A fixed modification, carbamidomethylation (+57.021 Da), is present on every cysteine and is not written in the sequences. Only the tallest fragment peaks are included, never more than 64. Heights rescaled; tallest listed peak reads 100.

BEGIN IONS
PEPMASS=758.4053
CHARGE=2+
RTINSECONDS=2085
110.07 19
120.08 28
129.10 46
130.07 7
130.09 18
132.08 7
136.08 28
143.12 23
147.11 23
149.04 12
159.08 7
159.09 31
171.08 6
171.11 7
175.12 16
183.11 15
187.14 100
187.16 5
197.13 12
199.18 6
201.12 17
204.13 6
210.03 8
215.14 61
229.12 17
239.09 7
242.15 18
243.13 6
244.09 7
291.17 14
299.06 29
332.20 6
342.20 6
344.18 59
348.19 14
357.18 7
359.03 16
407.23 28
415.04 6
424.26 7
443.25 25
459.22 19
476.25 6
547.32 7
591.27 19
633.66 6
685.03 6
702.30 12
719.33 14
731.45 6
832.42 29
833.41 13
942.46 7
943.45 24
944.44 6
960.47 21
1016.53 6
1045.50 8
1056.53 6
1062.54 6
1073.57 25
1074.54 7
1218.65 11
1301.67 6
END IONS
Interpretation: none found
Measured neutral mass: 1514.796 Da

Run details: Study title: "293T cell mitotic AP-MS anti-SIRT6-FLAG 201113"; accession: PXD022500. The sample derives from Homo sapiens. The sample: strain: HEK293T; material: cells; treatment: paclitaxel (mitotic arrest); time: mitosis; medium: DMEM with 10% fetal bovine serum; extract: anti-FLAG immunoprecipitation, in-gel digest. Proteolysis: trypsin. Mass spectrometer: Q Exactive HF. Fragmentation method: HCD.